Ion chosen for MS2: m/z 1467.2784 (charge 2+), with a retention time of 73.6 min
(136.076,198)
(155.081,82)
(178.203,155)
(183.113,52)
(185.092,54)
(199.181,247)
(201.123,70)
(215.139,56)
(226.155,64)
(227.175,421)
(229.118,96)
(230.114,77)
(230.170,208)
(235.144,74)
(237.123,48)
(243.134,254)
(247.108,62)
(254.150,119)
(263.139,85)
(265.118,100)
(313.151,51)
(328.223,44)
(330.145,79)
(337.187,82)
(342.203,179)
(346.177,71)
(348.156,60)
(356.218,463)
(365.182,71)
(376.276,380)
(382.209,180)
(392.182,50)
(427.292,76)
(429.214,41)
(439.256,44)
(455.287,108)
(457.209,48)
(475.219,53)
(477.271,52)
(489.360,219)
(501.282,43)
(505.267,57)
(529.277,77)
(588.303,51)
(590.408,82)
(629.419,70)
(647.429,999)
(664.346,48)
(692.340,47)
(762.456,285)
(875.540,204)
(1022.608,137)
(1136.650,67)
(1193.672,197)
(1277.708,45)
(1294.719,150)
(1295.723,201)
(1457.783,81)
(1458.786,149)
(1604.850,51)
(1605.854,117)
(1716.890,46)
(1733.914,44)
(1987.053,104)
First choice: ILEVYTTQPGVQFYTGNFLDGTLK(tmt), probability 0.99
Calculated mass: 2932.5425 Da | Intensity explained: 80% | Bond coverage: 15 of 23 | Source protein: Galactose mutarotase (Galm, Q8K157) | Protein positions: 268-291 | Protein's organism: Mus musculus | Precursor neutral mass: 2932.542 Da
Marked peaks:
136.08  imm. Y
155.08  internal-PG
199.18  a(2)
201.12  internal-EV-CO
215.14  internal-TL
227.18  b(2)
229.12  internal-EV
230.11  internal-TQ
230.17  intact tag
235.14  internal-VY-CO
237.12  internal-YT-CO
243.13  internal-LE
247.11  internal-YT-H2O
254.15  internal-PGV
263.14  internal-VY
265.12  internal-YT
328.22  a(3)
342.20  internal-LEV
356.22  b(3)
376.28  y(1)
382.21  internal-QPGV
392.18  internal-EVY
427.29  a(4)
455.29  b(4)
489.36  y(2)
505.27  internal-LEVY
529.28  internal-PGVQF
590.41  y(3)
629.42  y(4)-H2O
647.43  y(4)
692.34  internal-PGVQFY
762.46  y(5)
875.54  y(6)
1022.61  y(7)
1136.65  y(8)
1193.67  y(9)
1294.72  y(10)
1295.72  y(10) isotope
1457.78  y(11)
1604.85  y(12)

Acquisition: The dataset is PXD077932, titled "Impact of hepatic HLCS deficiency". The origin of the sample is Mus musculus. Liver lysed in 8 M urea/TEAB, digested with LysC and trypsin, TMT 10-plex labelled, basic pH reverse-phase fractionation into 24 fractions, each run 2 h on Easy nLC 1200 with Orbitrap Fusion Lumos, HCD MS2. Recorded for this sample: run type: fraction series; material: liver; genotype: Hlcs floxed; time: 24 h fasted; tmt mix: eGFP-injected control and iCre-injected Hlcs liver knockout; fraction: 9. Digestion was done with trypsin. Acquisition details: instrument Orbitrap Fusion Lumos, fragmentation HCD.